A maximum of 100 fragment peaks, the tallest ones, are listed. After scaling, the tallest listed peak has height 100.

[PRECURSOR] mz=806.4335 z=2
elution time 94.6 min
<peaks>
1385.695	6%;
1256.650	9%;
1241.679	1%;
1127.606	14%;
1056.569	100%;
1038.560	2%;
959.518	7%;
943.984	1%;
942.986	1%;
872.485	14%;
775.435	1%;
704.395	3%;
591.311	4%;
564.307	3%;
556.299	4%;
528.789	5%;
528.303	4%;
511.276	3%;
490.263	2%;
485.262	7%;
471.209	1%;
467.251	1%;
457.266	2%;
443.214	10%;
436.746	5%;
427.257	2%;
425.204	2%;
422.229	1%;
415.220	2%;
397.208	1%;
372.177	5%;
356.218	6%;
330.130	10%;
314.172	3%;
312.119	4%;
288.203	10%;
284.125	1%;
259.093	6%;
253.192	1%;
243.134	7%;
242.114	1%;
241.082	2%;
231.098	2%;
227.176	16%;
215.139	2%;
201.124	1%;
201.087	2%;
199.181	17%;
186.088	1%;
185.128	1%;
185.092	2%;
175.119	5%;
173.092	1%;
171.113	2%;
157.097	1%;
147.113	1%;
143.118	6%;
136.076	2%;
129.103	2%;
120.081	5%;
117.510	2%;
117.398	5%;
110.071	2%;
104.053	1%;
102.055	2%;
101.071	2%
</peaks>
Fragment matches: 175.119 y1, 288.203 y2, 490.263 y4, 591.311 y5, 704.395 y6, 775.435 y7, 872.485 y8, 436.746 y8 2+, 959.518 y9, 1056.569 y10, 528.789 y10 2+, 1127.606 y11, 564.307 y11 2+, 1256.650 y12, 1385.695 y13, 227.176 b2, 356.218 b3, 485.262 b4, 556.299 b5, 1038.560 y10-H2O, 467.251 b4-H2O, 199.181 a2, 457.266 a4, 528.303 a5, 157.097 int PS-CO, 173.092 int EA-CO, 185.092 int PS, 185.128 int AL, 201.087 int EA, 215.139 int LT, 231.098 int EE-CO, 241.082 int EE-H2O, 243.134 int LE, 259.093 int EE, 312.119 int EEA-H2O, 330.130 int EEA, 372.177 int LEE, 443.214 int LEEA, 102.055 immonium E
Possible peptides:
* LLEEAPSPALTSDLR (99%)
Molecular formula: C70H118N18O25; Calculated mass: 1610.8516 Da; Precursor mass error: +0.6 ppm; Cleavages seen: 12 of 14; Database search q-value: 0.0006; Residues the ladder does not order: S12-D13

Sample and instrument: Recorded for this sample: organism: Phelipanche ramosa; material: seeds. Enzymatic digestion was performed using trypsin. Instrument: Orbitrap Exploris 240, HCD.